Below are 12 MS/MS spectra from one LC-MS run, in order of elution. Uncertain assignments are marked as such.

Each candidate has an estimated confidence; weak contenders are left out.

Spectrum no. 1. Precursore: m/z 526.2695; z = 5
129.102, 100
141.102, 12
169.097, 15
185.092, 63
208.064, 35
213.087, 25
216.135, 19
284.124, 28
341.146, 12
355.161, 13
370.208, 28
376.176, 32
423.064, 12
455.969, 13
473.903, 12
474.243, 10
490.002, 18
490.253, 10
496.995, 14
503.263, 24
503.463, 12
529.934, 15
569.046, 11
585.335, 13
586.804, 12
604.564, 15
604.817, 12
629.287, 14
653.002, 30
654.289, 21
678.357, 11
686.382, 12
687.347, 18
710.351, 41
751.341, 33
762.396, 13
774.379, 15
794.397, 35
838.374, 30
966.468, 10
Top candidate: DPAATSKPSGKPAPENLKSPSWM[+15.9949]SK
Est. probability: 0.90
Formula: C114H183N31O38S; Monoisotopic mass: 2626.3061 Da; Bonds covered: 11 of 24; Neutral mass: 2626.311 Da
Explained peaks:
129.102	y1-H2O
141.102	int(PA-CO)
169.097	int(PA)
185.092	a2
213.087	b2
216.135	y2-H2O
284.124	b3
341.146	int(PEN)
355.161	b4
370.208	int(KPSG)
376.176	y6++
473.903	y12+++
503.263	y24^5
503.463	y24^5 isotope
529.934	y14+++
604.817	b13++
653.002	y18+++
654.289	y5
687.347	y6-CH4SO
710.351	y12++
751.341	y6
762.396	y14-CH4SO++
774.379	y7-CH4SO
794.397	y14++
838.374	y7
966.468	y8

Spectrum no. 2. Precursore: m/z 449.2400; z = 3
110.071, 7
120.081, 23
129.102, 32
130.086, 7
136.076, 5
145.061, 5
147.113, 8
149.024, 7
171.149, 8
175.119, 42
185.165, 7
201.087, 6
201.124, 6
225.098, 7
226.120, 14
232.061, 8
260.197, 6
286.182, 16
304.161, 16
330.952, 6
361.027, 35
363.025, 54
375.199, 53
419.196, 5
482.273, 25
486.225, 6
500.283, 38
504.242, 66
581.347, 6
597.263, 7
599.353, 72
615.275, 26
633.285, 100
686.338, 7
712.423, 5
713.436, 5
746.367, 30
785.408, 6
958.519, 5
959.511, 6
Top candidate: GSNKLVIEEAER selected as M+1
Est. probability: 0.90
Formula: C56H97N17O21; Monoisotopic mass: 1343.7045 Da; Bonds covered: 9 of 11; Neutral mass: 1344.698 Da (M+1 peak)
Explained peaks:
145.061	b2
175.119	y1
201.087	int(EA)
304.161	y2
375.199	y3
482.273	b5-H2O
486.225	y4-H2O
500.283	b5
504.242	y4
581.347	b6-H2O
599.353	b6
615.275	y5-H2O
633.285	y5
746.367	y6
958.519	y8

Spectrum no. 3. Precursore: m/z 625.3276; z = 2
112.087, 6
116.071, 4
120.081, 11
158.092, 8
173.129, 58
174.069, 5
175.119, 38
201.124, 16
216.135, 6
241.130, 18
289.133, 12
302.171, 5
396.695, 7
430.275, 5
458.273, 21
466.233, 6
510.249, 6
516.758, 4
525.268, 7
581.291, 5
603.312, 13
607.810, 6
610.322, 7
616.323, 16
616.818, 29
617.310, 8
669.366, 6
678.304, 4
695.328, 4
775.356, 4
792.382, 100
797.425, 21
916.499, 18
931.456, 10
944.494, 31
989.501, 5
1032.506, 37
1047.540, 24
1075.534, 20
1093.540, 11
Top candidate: SITRPNAGFMR
Est. probability: 0.99
Formula: C53H88N18O15S; Monoisotopic mass: 1248.6397 Da; Bonds covered: 9 of 10; Neutral mass: 1248.641 Da
Explained peaks:
112.087	immonium R-NH3
120.081	immonium F
158.092	y1-NH3
173.129	a2
175.119	y1
201.124	b2
289.133	y2-NH3
302.171	b3
396.695	y7++
430.275	a4
458.273	b4
466.233	y8-NH3++
510.249	y4
516.758	y9-NH3++
525.268	y9++
581.291	y5
616.323	p-H2O++
616.818	p-NH3++
669.366	b6
678.304	y6-NH3
695.328	y6
775.356	y7-NH3
792.382	y7
797.425	b8
916.499	a9
931.456	y8-NH3
944.494	b9
1032.506	y9-NH3
1047.540	a10
1075.534	b10

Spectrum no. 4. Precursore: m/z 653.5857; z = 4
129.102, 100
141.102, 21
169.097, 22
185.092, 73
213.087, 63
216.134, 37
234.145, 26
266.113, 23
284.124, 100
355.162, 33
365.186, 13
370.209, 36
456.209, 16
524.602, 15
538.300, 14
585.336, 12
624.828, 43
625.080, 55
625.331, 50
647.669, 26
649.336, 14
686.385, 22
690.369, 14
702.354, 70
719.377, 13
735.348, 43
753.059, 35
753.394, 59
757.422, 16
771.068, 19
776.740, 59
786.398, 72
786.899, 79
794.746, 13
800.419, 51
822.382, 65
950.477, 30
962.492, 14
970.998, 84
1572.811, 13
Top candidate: DPAATSKPSGKPAPENLKSPSWMSK
Est. probability: 0.99
Formula: C114H183N31O37S; Monoisotopic mass: 2610.3112 Da; Bonds covered: 14 of 24; Neutral mass: 2610.314 Da
Explained peaks:
129.102	y1-H2O
141.102	int(PA-CO)
169.097	int(PA)
185.092	a2
213.087	b2
216.134	y2-H2O
234.145	y2
266.113	b3-H2O
284.124	b3
355.162	b4
365.186	y3
370.209	int(KPSG)
456.209	b5
524.602	y14+++
538.300	int(PSGKPA)
624.828	y24++++
625.080	y24++++ isotope
625.331	y24++++ 2nd isotope
647.669	y18+++
690.369	y19+++
702.354	y12++
719.377	y20+++
735.348	y6
753.059	y21+++
753.394	y21+++ isotope
776.740	y22+++
786.398	y14++
786.899	y14++ isotope
800.419	y23+++
822.382	y7
950.477	y8
962.492	y18-NH3++
970.998	y18++

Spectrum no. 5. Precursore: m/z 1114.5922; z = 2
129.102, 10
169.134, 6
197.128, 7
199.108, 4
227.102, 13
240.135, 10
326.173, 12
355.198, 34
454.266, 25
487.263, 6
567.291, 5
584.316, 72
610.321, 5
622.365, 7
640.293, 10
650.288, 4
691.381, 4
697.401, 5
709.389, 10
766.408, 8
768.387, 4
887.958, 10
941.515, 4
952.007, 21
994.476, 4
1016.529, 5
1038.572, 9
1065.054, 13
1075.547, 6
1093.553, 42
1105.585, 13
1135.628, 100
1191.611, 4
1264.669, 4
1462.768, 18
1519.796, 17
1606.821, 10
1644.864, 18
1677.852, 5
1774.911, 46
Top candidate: VPEKPASGPTEPPPFLPPAGSR
Est. probability: 0.99
Formula: C102H158N26O30; Monoisotopic mass: 2227.1637 Da; Bonds covered: 15 of 21; Neutral mass: 2227.170 Da
Explained peaks:
169.134	a2
197.128	b2
199.108	int(PT)
227.102	int(PE)
326.173	b3
355.198	int(PEK)
454.266	b4
487.263	y5
567.291	y6-NH3
584.316	y6
610.321	int(PEKPAS)
691.381	b7-H2O
697.401	y7
709.389	b7
766.408	b8
887.958	y18++
941.515	y9
952.007	y19++
1016.529	y20++
1038.572	y10
1065.054	y21++
1075.547	b11-H2O
1093.553	b11
1105.585	p-H2O++
1135.628	y11
1264.669	y12
1462.768	y14
1519.796	y15
1606.821	y16
1644.864	b16
1677.852	y17
1774.911	y18

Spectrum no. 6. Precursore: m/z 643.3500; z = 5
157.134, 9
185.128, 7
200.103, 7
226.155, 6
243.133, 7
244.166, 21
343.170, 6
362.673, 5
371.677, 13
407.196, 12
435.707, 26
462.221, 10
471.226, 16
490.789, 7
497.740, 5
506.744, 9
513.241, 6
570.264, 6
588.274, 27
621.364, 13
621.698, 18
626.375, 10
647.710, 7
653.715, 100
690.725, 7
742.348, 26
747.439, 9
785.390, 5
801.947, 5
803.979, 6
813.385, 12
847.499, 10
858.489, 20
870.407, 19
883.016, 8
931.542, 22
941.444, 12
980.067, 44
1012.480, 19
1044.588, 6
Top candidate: RADTSGPGAGAALEPPASLLEPSRETPKVLPK
Est. probability: 0.99
Formula: C140H234N40O46; Monoisotopic mass: 3211.7201 Da; Bonds covered: 16 of 31; Neutral mass: 3211.714 Da
Explained peaks:
157.134	int(AL-CO)
185.128	int(AL)
200.103	int(AGA)
226.155	y2-H2O
243.133	int(LE)
244.166	y2
343.170	b3
362.673	b8-H2O++
371.677	b8++
407.196	b9++
435.707	b10++
462.221	b11-H2O++
471.226	b11++
497.740	b12-H2O++
506.744	b12++
513.241	b5-H2O
570.264	b6-H2O
588.274	b6
621.364	y17+++
621.698	y17+++ isotope
626.375	y11++
653.715	y18+++
742.348	b8
747.439	y13++
785.390	a9
803.979	y14++
813.385	b9
847.499	y15++
870.407	b10
883.016	y16++
931.542	y17++
941.444	b11
980.067	y18++
1012.480	b12
1044.588	y19++

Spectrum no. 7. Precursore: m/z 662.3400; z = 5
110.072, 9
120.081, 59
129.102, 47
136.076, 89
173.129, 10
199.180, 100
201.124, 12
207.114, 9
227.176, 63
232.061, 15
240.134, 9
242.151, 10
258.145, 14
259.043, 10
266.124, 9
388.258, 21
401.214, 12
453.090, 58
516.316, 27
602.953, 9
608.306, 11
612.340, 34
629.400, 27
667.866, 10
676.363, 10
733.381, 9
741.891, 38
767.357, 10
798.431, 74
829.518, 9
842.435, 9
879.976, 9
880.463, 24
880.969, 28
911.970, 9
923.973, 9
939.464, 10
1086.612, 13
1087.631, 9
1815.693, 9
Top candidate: LLFSNESEKPTTNSYLMQHQESIIQLQK selected as M+1
Est. probability: 0.80
Neutral mass: 3306.664 Da (M+1 peak)
Explained peaks:
110.072	immonium H
120.081	immonium F
129.102	y1-H2O
136.076	immonium Y
173.129	int(SI-CO)
199.180	a2
201.124	int(SI)
227.176	b2
242.151	int(IQ)
258.145	y2-NH3
266.124	int(QH)
388.258	y3
516.316	y4
612.340	y10++
629.400	y5
667.866	y11-NH3++
676.363	y11++
733.381	y12-NH3++
741.891	y12++
798.431	y13++
829.518	y7
879.976	y14++
1086.612	y9

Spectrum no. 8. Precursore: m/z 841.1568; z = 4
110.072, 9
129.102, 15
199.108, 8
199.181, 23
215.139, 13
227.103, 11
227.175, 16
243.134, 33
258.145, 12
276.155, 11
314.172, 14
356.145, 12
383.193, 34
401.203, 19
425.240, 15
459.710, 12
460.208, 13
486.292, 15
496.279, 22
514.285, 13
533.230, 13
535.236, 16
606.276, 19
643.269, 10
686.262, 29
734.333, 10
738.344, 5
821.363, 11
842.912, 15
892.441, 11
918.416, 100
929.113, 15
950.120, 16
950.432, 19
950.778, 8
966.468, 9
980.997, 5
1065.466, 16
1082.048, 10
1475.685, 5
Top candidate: LEASIPEESQDPAALHELGPLVM[+15.9949]PSQAGSDEK
Est. probability: 0.90
Formula: C143H229N37O54S; Monoisotopic mass: 3360.6031 Da; Bonds covered: 12 of 31; Neutral mass: 3360.598 Da
Explained peaks:
110.072	immonium H
129.102	y1-H2O
199.108	int(PE-CO)
215.139	a2
227.103	int(PE)
243.134	b2
258.145	y2-H2O
276.155	y2
314.172	b3
356.145	int(PEE)
383.193	b4-H2O
401.203	b4
459.710	y9++
460.208	y4-H2O
486.292	a5
496.279	b5-H2O
514.285	b5
533.230	y10++
535.236	y5
606.276	y6
686.262	int(PEESQD)
734.333	y7
821.363	y8
918.416	y9
950.120	y27+++
1082.048	y21++

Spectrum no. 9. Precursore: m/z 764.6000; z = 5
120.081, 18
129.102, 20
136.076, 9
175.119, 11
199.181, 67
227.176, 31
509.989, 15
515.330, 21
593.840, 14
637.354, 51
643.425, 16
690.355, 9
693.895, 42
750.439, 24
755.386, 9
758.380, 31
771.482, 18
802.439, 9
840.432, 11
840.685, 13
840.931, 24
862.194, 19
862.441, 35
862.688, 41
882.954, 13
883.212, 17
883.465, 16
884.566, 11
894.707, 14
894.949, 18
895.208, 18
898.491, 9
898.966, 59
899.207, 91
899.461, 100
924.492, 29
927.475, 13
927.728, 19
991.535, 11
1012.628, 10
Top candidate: LLFSNESEKPTTNSYLM[+15.9949]QHQESIIQLQKAGLVR
Est. probability: 0.90
Formula: C167H272N46O54S; Monoisotopic mass: 3817.9673 Da; Bonds covered: 8 of 32; Neutral mass: 3817.964 Da
Explained peaks:
120.081	immonium F
136.076	immonium Y
175.119	y1
199.181	a2
227.176	b2
515.330	y5
643.425	y6
771.482	y7
884.566	y8
924.492	y24+++
1012.628	y9

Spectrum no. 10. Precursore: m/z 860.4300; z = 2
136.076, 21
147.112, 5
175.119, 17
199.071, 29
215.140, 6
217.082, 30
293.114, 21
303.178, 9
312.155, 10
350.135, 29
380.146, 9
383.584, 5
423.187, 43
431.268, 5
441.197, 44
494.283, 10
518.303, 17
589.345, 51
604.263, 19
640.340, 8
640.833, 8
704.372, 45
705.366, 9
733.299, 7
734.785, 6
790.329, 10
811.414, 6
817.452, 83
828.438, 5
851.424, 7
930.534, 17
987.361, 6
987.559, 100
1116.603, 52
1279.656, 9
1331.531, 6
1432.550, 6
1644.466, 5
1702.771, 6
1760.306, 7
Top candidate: [-17.0265]-QLSEYEGILDASKQR
Est. probability: 0.99
Formula: C74H118N20O27; Monoisotopic mass: 1718.8475 Da; Bonds covered: 12 of 14; Neutral mass: 1718.845 Da
Explained peaks:
136.076	immonium Y
175.119	y1
199.071	int(SE-H2O)
217.082	int(SE)
293.114	int(EY)
303.178	y2
312.155	b3
350.135	int(YEG)
380.146	int(SEY)
423.187	b4-H2O
431.268	y3
441.197	b4
494.283	y9++
518.303	y4
589.345	y5
604.263	b5
640.340	y11++
704.372	y6
733.299	b6
790.329	b7
817.452	y7
851.424	p-H2O++
930.534	y8
987.559	y9
1116.603	y10
1279.656	y11

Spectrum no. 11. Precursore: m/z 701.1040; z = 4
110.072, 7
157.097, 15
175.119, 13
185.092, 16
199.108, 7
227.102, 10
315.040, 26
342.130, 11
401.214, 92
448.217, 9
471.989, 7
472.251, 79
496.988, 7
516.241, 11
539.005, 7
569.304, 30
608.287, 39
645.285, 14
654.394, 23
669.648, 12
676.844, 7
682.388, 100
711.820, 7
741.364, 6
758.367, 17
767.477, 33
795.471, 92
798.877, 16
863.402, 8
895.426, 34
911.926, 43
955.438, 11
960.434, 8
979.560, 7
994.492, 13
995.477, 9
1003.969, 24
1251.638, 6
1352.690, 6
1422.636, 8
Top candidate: RLSDPLLPSPEDETGSLVHLEDPER
Est. probability: 0.99
Formula: C120H193N33O44; Monoisotopic mass: 2800.3879 Da; Bonds covered: 18 of 24; Neutral mass: 2800.387 Da
Explained peaks:
110.072	immonium H
157.097	int(PS-CO)
175.119	y1
185.092	int(PS)
199.108	int(PE-CO)
227.102	int(PE)
342.130	int(PED)
401.214	y3
448.217	y7++
472.251	b4
516.241	y4
569.304	b5
608.287	y16+++
645.285	y5
654.394	a6
669.648	y18+++
676.844	y12++
682.388	b6
741.364	y13++
758.367	y6
767.477	a7
795.471	b7
798.877	y14++
863.402	y15++
895.426	y7
911.926	y16++
955.438	y17++
979.560	b9
994.492	y8
1003.969	y18++
1251.638	y11
1352.690	y12

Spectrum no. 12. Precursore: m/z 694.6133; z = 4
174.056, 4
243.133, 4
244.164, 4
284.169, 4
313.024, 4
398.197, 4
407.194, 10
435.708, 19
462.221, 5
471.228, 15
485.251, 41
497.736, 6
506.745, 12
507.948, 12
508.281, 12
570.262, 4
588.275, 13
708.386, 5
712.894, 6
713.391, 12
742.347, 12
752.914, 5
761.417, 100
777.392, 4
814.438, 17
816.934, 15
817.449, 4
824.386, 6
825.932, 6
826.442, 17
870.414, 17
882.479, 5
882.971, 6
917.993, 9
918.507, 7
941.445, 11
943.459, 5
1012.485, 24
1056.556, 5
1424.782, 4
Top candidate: RADTSGPGAGAALEPPASLLEPSRETPK
Est. probability: 0.90
Formula: C118H195N35O42; Monoisotopic mass: 2774.4199 Da; Bonds covered: 12 of 27; Neutral mass: 2774.424 Da
Explained peaks:
243.133	int(LE)
244.164	y2
398.197	b9-H2O++
407.194	b9++
435.708	b10++
462.221	b11-H2O++
471.228	b11++
497.736	b12-H2O++
506.745	b12++
507.948	y14+++
508.281	y14+++ isotope
570.262	b6-H2O
588.275	b6
712.894	y13++
742.347	b8
752.914	y14-NH3++
761.417	y14++
814.438	y7
816.934	y15-H2O++
825.932	y15++
870.414	b10
882.479	y16++
917.993	y17++
941.445	b11
1012.485	b12
1056.556	y9
1424.782	y13

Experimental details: Sample: Homo sapiens. Protein digestion was performed with trypsin. The method of fragmentation was HCD.